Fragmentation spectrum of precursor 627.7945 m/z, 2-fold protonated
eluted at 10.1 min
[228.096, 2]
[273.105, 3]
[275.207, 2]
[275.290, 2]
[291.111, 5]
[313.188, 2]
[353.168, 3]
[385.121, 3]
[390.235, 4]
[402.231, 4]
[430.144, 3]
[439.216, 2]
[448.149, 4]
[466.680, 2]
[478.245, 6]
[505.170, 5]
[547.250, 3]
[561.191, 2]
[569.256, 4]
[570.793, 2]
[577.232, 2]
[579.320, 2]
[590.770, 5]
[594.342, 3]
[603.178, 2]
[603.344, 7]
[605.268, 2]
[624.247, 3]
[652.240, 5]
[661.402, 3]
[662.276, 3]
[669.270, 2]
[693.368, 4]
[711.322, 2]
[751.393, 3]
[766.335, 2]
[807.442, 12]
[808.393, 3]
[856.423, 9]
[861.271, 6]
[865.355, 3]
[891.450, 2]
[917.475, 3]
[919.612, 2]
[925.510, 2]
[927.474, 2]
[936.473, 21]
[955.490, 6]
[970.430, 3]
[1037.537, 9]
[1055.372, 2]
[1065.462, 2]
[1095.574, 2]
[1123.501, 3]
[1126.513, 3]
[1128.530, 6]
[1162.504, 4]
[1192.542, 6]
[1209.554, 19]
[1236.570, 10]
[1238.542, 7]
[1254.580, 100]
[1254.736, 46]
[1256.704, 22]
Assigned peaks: 1254.58 = parent, 936.47 = y8, 807.44 = y7, 1037.54 = y9, 603.34 = y5, 505.17 = b4, 291.11 = a2, 652.24 = b5, 390.24 = y3, 448.15 = b3, 865.36 = b7, 430.14 = b3-18, 624.25 = a5, 275.21 = y2
Candidate sequences:
1. (cam)-C(cam)TEGFNVDKK - 90%
Modifications: carbamidomethylation on the N-terminus and carbamidomethylation on C1; Theoretical neutral mass: 1253.5710 Da; Precursor mass error: +2.7 ppm; Share of listed intensity explained: 43%; Cleavages seen: 7 of 9; Stretches of unproven order: N6-V7

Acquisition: Sample source (organism): Homo sapiens. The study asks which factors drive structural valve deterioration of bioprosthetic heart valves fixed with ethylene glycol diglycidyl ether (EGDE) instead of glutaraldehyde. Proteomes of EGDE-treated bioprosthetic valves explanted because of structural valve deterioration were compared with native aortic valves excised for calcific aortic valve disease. Enzymatic digestion was performed using trypsin. Instrument of acquisition: maXis.